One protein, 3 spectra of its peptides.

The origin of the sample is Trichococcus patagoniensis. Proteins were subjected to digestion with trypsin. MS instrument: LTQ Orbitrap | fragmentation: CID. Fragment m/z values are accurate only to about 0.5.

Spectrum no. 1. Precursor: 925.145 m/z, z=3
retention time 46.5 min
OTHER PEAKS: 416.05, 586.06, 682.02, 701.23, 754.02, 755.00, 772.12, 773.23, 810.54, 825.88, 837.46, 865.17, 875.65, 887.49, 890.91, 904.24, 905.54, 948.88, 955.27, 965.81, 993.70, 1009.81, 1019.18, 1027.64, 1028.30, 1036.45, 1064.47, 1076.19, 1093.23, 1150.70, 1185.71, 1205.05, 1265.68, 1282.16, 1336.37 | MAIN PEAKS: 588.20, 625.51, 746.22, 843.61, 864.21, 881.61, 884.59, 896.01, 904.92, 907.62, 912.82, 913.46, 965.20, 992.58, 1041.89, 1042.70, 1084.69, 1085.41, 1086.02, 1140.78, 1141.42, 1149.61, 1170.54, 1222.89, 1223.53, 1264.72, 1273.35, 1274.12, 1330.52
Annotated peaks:
416.05  y(4)+
588.20  y(6)+ +GD
701.23  y(7)+ +I
864.21  y(8)+ +Y
965.20  y(9)+ +T
1064.47  y(10)+ +V
625.51  y(12)++ +GK
682.02  y(13)++ +I
746.22  y(14)++ +E
884.59  y(16)++ +FE
948.88  y(17)++ +E
992.58  y(18)++ +S
1041.89  y(19)++ +V
1085.41  y(20)++ +S
1149.61  y(21)++ +Q
1222.89  y(22)++ +F
1274.12  y(23)++ +T
1330.52  y(24)++ +N
904.92  b(16)++
955.27  b(17)++ +T
586.06  b(5)-H2O+
772.12  b(7)-H2O+
773.23  b(7)-NH3+
896.01  b(16)-H2O++
1170.54  b(21)-H2O++
1264.72  b(23)++ or y(23)-H2O++
865.17  y(8)+ iso1
Proposed sequence: INTFQSVSEFEEIGKVTYIGDGIAR
P(correct): 99%

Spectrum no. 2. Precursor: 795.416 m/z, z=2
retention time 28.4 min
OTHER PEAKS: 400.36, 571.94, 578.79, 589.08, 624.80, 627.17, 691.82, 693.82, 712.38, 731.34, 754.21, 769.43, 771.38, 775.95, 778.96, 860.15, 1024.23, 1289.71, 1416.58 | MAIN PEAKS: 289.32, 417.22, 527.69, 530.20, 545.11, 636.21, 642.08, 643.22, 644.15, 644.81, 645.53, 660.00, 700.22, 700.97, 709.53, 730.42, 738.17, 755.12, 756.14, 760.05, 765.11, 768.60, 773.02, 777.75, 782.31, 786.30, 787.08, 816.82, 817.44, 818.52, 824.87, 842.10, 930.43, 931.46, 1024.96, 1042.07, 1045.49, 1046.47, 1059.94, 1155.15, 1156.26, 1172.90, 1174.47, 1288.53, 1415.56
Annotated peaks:
417.22  y(3)+ +KNR
530.20  y(4)+ +I
643.22  y(5)+ +L
730.42  y(6)+ +S
817.44  y(7)+ +S
930.43  y(8)+ +L
1045.49  y(9)+ +D
1174.47  y(10)+ +E
1288.53  y(11)+ +N
644.81  y(11)++
709.53  y(12)++ +E
760.05  y(13)++ +T
545.11  b(5)+
660.00  b(6)+ +D
773.02  b(7)+ +L
860.15  b(8)+ +S
1415.56  b(13)+
712.38  y(6)-H2O+
578.79  y(10)-H2O++
642.08  b(6)-H2O+
755.12  b(7)-H2O+
756.14  b(7)-NH3+
842.10  b(8)-H2O+
786.30  precursor-H2O++
644.15  y(5)+ iso1
731.34  y(6)+ iso1
818.52  y(7)+ iso1
931.46  y(8)+ iso1
1046.47  y(9)+ iso1
1289.71  y(11)+ iso1
1416.58  b(13)+ iso1
Proposed sequence: ATENEDLSSLIKNR
P(correct): 99%

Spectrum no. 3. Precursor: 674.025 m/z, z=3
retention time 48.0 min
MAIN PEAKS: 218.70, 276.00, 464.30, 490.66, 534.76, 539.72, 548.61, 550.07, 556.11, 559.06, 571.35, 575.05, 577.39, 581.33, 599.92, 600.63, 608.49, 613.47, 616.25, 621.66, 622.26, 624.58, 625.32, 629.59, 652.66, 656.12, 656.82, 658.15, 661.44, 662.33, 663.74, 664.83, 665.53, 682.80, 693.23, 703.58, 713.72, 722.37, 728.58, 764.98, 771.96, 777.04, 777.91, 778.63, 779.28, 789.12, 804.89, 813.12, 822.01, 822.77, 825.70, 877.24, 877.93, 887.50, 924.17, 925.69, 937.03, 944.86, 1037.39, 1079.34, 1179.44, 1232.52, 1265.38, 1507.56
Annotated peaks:
777.04  y(7)+
924.17  y(8)+ +F
1037.39  y(9)+ +L
624.58  y(11)++ +PN
887.50  y(15)++
771.96  b(6)+
548.61  b(9)++ +PNL
622.26  b(10)++ +F
665.53  b(11)++ +S
722.37  b(12)++ +I
778.63  b(13)++ +I
822.01  b(14)++ +S
559.06  y(5)-H2O+
616.25  y(11)-NH3++ or y(11)-H2O++
937.03  y(16)++ or b(16)++
Proposed sequence: FVKM(+15.99)SYPNLFSIISETK
P(correct): 99%

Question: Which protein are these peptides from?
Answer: ATP synthase subunit alpha (atpA, A0A2T5IN56).

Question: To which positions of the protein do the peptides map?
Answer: ATENEDLSSLIKNR (2-15), INTFQSVSEFEEIGKVTYIGDGIAR (16-40), FVKMSYPNLFSIISETK (463-479).

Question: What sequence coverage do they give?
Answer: 11% (56 of 503 residues).